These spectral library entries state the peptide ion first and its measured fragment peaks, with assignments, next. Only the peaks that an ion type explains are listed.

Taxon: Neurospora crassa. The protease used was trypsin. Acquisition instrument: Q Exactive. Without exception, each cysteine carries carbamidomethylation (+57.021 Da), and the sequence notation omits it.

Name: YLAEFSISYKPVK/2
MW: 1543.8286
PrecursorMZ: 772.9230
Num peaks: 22
102.055 8 immonium E
120.081 20 immonium F
129.102 49 y1-18
130.086 12 y1-17
136.076 100 immonium Y
147.113 22 y1
169.134 9 int PV-28
173.092 8 int AE-28
185.129 11 int LA
197.128 10 int PV
201.087 20 int AE
249.160 99 a2
277.154 52 b2
292.164 12 int YK
343.234 37 y3
348.191 15 b3
471.329 14 y4
721.425 16 y6
834.508 7 y7
921.540 15 y8
1068.610 12 y9
1268.692 10 y11
Confidence in the match: 99%

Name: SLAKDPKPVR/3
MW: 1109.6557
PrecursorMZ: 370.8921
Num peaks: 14
173.128 100 a2
175.119 81 y1
201.123 43 b2
272.157 6 b3
274.188 9 y2
298.697 54 y5(2+)
315.166 39 int AKD
353.229 13 y3-18
354.212 21 y3-17
400.255 8 b4
497.269 13 b5-18
499.335 37 y4
515.282 72 b5
596.387 47 y5
Confidence in the match: 99%

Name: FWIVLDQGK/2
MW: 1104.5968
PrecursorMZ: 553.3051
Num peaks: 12
120.081 100 immonium F
129.102 30 y1-18
130.086 10 y1-17
147.113 14 y1
159.091 29 immonium W
306.159 14 a2
315.167 7 y3-17
334.155 14 b2
447.221 7 y4
560.300 7 y5
659.375 7 y6
772.456 7 y7
Confidence in the match: 99%